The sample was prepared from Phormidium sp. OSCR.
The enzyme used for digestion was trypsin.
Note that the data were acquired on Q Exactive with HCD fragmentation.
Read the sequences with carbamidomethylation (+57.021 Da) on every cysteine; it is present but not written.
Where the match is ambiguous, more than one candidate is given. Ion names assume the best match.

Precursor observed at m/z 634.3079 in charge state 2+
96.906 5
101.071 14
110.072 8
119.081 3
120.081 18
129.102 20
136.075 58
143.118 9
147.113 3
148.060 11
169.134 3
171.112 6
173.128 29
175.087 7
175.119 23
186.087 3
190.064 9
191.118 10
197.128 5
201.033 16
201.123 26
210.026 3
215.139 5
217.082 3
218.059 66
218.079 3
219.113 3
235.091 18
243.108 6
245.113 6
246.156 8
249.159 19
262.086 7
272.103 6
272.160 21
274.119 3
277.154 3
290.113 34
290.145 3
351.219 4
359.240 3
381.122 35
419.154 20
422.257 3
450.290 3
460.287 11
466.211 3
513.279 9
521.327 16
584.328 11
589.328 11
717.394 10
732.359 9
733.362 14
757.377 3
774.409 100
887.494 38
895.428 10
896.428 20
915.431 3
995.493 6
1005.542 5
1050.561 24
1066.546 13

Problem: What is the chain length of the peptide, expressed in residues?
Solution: 11 amino acid residues.

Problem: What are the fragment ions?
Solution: 175.119 y1 +R | 246.156 y2 +A | 359.240 y3 +I | 460.287 y4 +T | 589.328 y5 +E | 717.394 y6 +Q | 774.409 y7 +G | 887.494 y8 +I | 1050.561 y9 +Y | 218.059 b2 +GC | 381.122 b3 +Y | 757.377 y7-NH3 | 190.064 a2 | 143.118 int. IG-CO | 171.112 int. IG | 186.087 int. GQ | 197.128 int. TI-H2O | 215.139 int. TI | 249.159 int. YI-CO | 277.154 int. YI | 101.071 immonium Q | 136.075 immonium Y

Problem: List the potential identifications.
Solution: GCYIGQETIAR (99%)